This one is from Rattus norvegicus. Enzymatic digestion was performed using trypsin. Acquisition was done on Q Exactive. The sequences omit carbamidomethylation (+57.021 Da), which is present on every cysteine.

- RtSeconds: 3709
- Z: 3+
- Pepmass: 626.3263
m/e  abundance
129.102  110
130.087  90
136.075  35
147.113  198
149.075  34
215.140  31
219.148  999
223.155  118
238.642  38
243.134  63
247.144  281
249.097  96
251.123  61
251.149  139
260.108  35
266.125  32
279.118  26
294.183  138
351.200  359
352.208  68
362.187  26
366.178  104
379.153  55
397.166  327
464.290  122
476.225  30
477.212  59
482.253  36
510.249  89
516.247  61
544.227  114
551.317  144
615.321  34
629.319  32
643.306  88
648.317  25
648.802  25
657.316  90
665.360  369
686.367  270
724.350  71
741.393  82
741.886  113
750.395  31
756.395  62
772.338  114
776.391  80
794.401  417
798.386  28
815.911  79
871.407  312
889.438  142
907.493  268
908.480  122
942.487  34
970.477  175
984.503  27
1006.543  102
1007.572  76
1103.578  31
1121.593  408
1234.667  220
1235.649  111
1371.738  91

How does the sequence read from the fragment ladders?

Precursor at m/z 626.3263 and 3+, hence neutral mass 1875.957 Da.

y series | from C-terminus | start H2O + H+ (19.018):
y1 147.113: +128.095 = K
y2 294.183: +147.070 = F
y3 351.200: +57.017 = G
y4 464.290: +113.090 = L/I
y5 551.317: +87.027 = S
y6 665.360: +114.043 = N
y7 794.401: +129.041 = E
y8 907.493: +113.092 = L/I
y9 1006.543: +99.050 = V
y11 1234.667: +228.124 = a gap that fits D + L/I, or E + V (order open)
y12 1371.738: +137.071 = H
What is left from the last y ion to MH+: 505.23 = a stretch of undetermined residues

Stepping through the b ions from the N-terminus, beginning from a proton (1.007):
b2 247.144: +246.137 = a gap that fits F + V (order open)
b ion 643.306: +396.162 = a stretch of undetermined residues
b ion 756.395: +113.089 = L/I
b ion 871.407: +115.012 = D
b ion 970.477: +99.070 = V

Given the precursor mass, the b ion at 247.144 and the y ion at 1371.738 break bonds that are 259.09 apart: a gap that fits C(+57.02) + V, or M + Q (order open)

Together the steps give [246.137][259.09]HLDVLENSLGFK, with each open stretch written as its mass. Each L may be isoleucine.

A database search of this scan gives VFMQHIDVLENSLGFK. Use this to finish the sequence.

246.137 Da is VF, whose residues add up to 246.137.
259.09 Da is MQ, whose residues add up to 259.099.
Peptide mass: 1875.955 Da (calculated).

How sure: 0.99
Fragment ions:
147.113 → y1 +K
294.183 → y2 +F
351.200 → y3 +G
464.290 → y4 +L
551.317 → y5 +S
665.360 → y6 +N
794.401 → y7 +E
907.493 → y8 +L
1006.543 → y9 +V
1121.593 → y10 +D
1234.667 → y11 +I
1371.738 → y12 +H
686.367 → y12 2+
750.395 → y13 2+ +Q
815.911 → y14 2+ +M
889.438 → y15 2+ +F
247.144 → b2 +VF
643.306 → b5 +MQH
756.395 → b6 +I
871.407 → b7 +D
970.477 → b8 +V
129.102 → y1-H2O
130.087 → y1-NH3
776.391 → y7-H2O
1103.578 → y10-H2O
741.393 → y13-H2O 2+
741.886 → y13-NH3 2+
219.148 → a2
942.487 → a8
215.140 → int(LE-CO)
223.155 → int(HI-CO)
243.134 → int(LE)
251.123 → int(FM-CO)
251.149 → int(HI)
260.108 → int(MQ)
266.125 → int(QH)
279.118 → int(FM)
366.178 → int(HID)
397.166 → int(MQH)
510.249 → int(MQHI)